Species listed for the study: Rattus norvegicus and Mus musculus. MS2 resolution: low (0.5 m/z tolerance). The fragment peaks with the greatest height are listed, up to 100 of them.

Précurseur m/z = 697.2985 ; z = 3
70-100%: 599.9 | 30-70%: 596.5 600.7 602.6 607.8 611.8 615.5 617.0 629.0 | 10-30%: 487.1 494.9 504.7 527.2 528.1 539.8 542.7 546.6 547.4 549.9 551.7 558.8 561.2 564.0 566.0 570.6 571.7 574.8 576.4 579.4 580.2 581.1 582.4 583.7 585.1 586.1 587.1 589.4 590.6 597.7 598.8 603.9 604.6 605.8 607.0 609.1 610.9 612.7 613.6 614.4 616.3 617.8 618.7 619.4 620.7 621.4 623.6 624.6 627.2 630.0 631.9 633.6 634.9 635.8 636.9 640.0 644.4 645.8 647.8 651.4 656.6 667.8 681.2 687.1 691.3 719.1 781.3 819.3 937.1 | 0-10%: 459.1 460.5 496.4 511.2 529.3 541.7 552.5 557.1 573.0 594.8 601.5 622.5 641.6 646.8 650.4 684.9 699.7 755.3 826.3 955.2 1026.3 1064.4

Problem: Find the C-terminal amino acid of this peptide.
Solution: Arginine, i.e. R.

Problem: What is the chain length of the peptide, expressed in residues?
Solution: Number of residues: 21.

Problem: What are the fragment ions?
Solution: {"691.3": "y7", "819.3": "y8", "1064.4": "y11", "611.8": "y13 2+", "781.3": "b7"}

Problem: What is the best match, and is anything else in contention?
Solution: RYSGDSDSSASSAQSGPM[Oxidation]GAR
Estimated probability: 99%
Runners-up: n/a

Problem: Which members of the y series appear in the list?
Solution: y7, y8, y11 and y13.

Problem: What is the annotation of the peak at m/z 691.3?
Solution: m/z 691.3 is assigned as y7, that is, the last 7 residues (SGPMGAR), charge 1+.

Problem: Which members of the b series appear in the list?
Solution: b7.